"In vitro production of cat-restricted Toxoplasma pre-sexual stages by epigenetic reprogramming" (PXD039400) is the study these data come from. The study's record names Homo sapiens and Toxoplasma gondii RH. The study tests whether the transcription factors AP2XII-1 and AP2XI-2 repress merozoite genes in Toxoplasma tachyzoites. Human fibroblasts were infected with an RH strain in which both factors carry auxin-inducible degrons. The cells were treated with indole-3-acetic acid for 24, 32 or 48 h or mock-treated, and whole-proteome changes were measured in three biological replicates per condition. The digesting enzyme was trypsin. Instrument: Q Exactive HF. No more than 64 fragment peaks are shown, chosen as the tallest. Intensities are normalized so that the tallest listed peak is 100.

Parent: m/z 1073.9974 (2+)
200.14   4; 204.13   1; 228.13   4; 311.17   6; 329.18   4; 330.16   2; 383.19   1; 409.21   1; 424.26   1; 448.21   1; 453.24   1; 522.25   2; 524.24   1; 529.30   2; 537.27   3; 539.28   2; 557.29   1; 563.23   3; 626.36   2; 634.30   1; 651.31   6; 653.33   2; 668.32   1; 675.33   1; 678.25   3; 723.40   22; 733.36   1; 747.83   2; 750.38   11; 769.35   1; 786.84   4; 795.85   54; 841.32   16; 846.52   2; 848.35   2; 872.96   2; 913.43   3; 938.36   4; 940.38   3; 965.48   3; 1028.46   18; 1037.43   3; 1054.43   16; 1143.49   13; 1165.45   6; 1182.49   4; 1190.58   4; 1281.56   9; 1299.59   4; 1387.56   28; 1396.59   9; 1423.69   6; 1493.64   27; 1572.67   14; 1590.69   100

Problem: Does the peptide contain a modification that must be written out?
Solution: No reportable modification.

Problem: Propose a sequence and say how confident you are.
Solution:
1. NLTLDPPDVQNVYDDEDGK | confident, 99%

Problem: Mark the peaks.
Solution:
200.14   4 a2; 204.13   1 y2; 228.13   4 b2; 311.17   6 b3-H2O; 329.18   4 b3; 330.16   2 internal-TLD; 383.19   1 ?; 409.21   1 internal-PPDV; 424.26   1 b4-H2O; 448.21   1 y4; 453.24   1 ?; 522.25   2 ?; 524.24   1 ?; 529.30   2 a5; 537.27   3 internal-PPDVQ; 539.28   2 b5-H2O; 557.29   1 b5; 563.23   3 y5; 626.36   2 ?; 634.30   1 ?; 651.31   6 internal-PPDVQN; 653.33   2 internal-PDVQNV; 668.32   1 ?; 675.33   1 ?; 678.25   3 y6; 723.40   22 ?; 733.36   1 ?; 747.83   2 ?; 750.38   11 ?; 769.35   1 ?; 786.84   4 y14-H2O²⁺; 795.85   54 y14²⁺; 841.32   16 y7; 846.52   2 ?; 848.35   2 ?; 872.96   2 ?; 913.43   3 ?; 938.36   4 ?; 940.38   3 y8; 965.48   3 ?; 1028.46   18 ?; 1037.43   3 ?; 1054.43   16 y9; 1143.49   13 ?; 1165.45   6 y10-NH3; 1182.49   4 y10; 1190.58   4 b11-NH3; 1281.56   9 y11; 1299.59   4 ?; 1387.56   28 ?; 1396.59   9 y12; 1423.69   6 ?; 1493.64   27 y13; 1572.67   14 y14-H2O; 1590.69   100 y14

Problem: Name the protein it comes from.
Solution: SAG-related sequence SRS23 (TGRH88_031740, A0A7J6K8P8, Toxoplasma gondii), residues 181 to 199.